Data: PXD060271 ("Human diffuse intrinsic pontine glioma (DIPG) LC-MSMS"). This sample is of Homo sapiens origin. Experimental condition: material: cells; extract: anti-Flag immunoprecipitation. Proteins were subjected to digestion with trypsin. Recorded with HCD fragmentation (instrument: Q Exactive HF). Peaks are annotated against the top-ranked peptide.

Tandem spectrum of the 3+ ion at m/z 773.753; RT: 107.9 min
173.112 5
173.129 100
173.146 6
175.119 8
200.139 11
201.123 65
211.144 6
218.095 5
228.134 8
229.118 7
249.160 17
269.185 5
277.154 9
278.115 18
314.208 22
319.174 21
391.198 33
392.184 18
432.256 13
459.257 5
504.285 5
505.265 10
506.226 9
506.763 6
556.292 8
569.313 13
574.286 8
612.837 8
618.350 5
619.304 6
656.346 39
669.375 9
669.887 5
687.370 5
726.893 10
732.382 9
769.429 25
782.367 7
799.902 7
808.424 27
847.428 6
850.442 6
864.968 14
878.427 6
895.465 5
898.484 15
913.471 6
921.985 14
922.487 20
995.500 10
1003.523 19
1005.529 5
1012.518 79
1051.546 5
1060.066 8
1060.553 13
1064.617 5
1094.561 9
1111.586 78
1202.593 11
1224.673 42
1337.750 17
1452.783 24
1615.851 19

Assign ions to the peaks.
y1 +R	175.119
y3 +GS	319.174
y4 +I	432.256
y5 +H	569.313
y6 +S	656.346
y7 +I	769.429
y8 +E	898.484
y9 +N	1012.518
y9 2+	506.763
y10 +V	1111.586
y10 2+	556.292
y11 +L	1224.673
y11 2+	612.837
y12 +L	1337.750
y12 2+	669.375
y13 +D	1452.783
y13 2+	726.893
y14 +Y	1615.851
y14 2+	808.424
y15 2+ +L	864.968
y16 2+ +N	921.985
y17 2+ +Y	1003.523
y18 2+ +L	1060.066
b2 +SI	201.123
b3 +L	314.208
y9-NH3	995.500
y10-NH3	1094.561
y14-NH3 2+	799.902
y16-NH3 2+	913.471
y18-NH3 2+	1051.546
b4-H2O	459.257
b5-NH3	574.286
b6-NH3	687.370
b7-NH3	850.442
a2	173.129
int NL-CO	200.139
int NL	228.134
int DL	229.118
int LY-CO	249.160
int LY	277.154
int YN	278.115
int LYN	391.198
int LYD	392.184
int ILYN	504.285
int LYDL	505.265
int NLYD	506.226
y16 2+ iso1	922.487

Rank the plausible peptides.
SILYNLYDLLVNEISHIGSR
Match confidence: near certain

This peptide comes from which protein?
Serine-protein kinase ATM (ATM, Q13315), residues 310 to 329.

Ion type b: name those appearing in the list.
b2 and b3.

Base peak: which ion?
mz=173.129; ion=a2; description=the first 2 residues (SI), charge 1+, minus CO

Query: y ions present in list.
y1, y3, y4, y5, y6, y7, y8, y9, y10, y11, y12, y13, y14, y15, y16, y17 and y18.